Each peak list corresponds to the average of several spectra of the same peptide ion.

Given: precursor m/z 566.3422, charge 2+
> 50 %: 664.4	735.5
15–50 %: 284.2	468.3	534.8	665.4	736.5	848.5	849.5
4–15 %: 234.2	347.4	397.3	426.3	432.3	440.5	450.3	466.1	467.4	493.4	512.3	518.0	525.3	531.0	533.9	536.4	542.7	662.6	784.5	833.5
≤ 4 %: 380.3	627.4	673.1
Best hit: SPVIAGFLISK (confident, 99%)
Mods: none; Formula: C54H90N12O14; Backbone bonds with an ion: 6 of 10; Protein match: Sensor histidine kinase DcuS (dcuS, P0AEC8)
Fragment matches:
- y2, 234.2
- b3, 284.2
- y3, 347.4
- b4-NH3, 380.3
- b4, 397.3
- b5-H2O, 450.3
- b5, 468.3
- b6, 525.3
- y6, 664.4
- y6 isotope, 665.4
- y7, 735.5
- y7 isotope, 736.5
- y8, 848.5
- y8 isotope, 849.5

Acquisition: Taxonomy: Escherichia coli. Note that fragmentation was by CID. Fragment masses are of low resolution, good to about 0.5 m/z.